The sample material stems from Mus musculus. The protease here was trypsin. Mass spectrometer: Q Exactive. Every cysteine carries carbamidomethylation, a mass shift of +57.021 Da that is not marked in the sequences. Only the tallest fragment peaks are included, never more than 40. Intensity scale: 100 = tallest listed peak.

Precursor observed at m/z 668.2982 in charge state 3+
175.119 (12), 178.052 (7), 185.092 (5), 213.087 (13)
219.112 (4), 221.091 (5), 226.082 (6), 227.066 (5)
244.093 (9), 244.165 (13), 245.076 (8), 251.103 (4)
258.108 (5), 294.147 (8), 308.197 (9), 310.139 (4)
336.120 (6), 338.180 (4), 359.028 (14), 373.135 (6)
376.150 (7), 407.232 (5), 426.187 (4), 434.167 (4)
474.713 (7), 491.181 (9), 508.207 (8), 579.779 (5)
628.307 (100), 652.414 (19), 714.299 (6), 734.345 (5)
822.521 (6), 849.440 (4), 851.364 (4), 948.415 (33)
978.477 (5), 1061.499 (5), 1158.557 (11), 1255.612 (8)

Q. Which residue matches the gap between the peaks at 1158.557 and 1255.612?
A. The observed gap, 97.055, agrees with the residue mass of proline (P), 97.053.

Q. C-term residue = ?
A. Arginine, i.e. R.

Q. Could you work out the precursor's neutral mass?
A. The value is 2001.873 Da, the product of (m/z − 1.00728) and 3.

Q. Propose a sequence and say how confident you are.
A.
1. GAEDYPDPPLPHSYSSDR: 99%

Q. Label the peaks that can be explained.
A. y1 = 175.119 | int PD-CO = 185.092 | int PD = 213.087 | int ED-H2O = 227.066 | int ED = 245.076 | int SY = 251.103 | b3 = 258.108 | int PPL = 308.197 | int PDP = 310.139 | b4 = 373.135 | int DYP = 376.150 | y7^2+ = 426.187 | y8^2+ = 474.713 | y10^2+ = 579.779 | y11^2+ = 628.307 | y6 = 714.299 | y13^2+ = 734.345 | y7 = 851.364 | y8 = 948.415 | y9 = 1061.499 | y10 = 1158.557 | y11 = 1255.612

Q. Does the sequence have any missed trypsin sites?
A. It has none.

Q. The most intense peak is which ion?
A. m/z 628.307, ion y11^2+, the last 11 residues (PPLPHSYSSDR), charge 2+.